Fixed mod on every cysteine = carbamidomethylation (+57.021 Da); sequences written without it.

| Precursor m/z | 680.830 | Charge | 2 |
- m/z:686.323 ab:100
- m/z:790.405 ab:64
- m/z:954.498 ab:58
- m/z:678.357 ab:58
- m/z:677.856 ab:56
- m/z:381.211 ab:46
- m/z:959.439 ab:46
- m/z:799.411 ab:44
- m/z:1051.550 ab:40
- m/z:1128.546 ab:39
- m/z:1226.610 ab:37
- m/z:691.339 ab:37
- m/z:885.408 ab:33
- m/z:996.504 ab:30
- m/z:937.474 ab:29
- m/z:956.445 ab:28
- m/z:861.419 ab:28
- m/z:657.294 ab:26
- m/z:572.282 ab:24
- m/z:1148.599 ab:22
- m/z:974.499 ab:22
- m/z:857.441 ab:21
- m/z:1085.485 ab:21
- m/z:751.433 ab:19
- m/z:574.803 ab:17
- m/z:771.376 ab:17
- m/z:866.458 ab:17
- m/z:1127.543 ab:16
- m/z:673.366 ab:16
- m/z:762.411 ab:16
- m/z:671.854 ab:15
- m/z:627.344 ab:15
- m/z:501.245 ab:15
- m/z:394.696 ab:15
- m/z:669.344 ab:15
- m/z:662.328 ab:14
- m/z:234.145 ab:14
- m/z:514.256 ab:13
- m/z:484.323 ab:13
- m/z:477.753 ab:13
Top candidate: VREELYFQNY (likely)
Annotation:
- m/z:686.323 ab:100 id:?
- m/z:790.405 ab:64 id:b6
- m/z:954.498 ab:58 id:?
- m/z:678.357 ab:58 id:?
- m/z:677.856 ab:56 id:?
- m/z:381.211 ab:46 id:?
- m/z:959.439 ab:46 id:?
- m/z:799.411 ab:44 id:?
- m/z:1051.550 ab:40 id:?
- m/z:1128.546 ab:39 id:?
- m/z:1226.610 ab:37 id:?
- m/z:691.339 ab:37 id:?
- m/z:885.408 ab:33 id:?
- m/z:996.504 ab:30 id:?
- m/z:937.474 ab:29 id:b7
- m/z:956.445 ab:28 id:?
- m/z:861.419 ab:28 id:?
- m/z:657.294 ab:26 id:?
- m/z:572.282 ab:24 id:?
- m/z:1148.599 ab:22 id:?
- m/z:974.499 ab:22 id:?
- m/z:857.441 ab:21 id:?
- m/z:1085.485 ab:21 id:?
- m/z:751.433 ab:19 id:?
- m/z:574.803 ab:17 id:?
- m/z:771.376 ab:17 id:?
- m/z:866.458 ab:17 id:?
- m/z:1127.543 ab:16 id:?
- m/z:673.366 ab:16 id:?
- m/z:762.411 ab:16 id:a6
- m/z:671.854 ab:15 id:?
- m/z:627.344 ab:15 id:b5
- m/z:501.245 ab:15 id:?
- m/z:394.696 ab:15 id:?
- m/z:669.344 ab:15 id:?
- m/z:662.328 ab:14 id:?
- m/z:234.145 ab:14 id:?
- m/z:514.256 ab:13 id:b4
- m/z:484.323 ab:13 id:?
- m/z:477.753 ab:13 id:?

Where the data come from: The specimen is from Arabidopsis thaliana. Experimental condition: extract: IgG bead affinity purification, in-gel tryptic digest. The proteins were cleaved with trypsin. Acquired on maXis.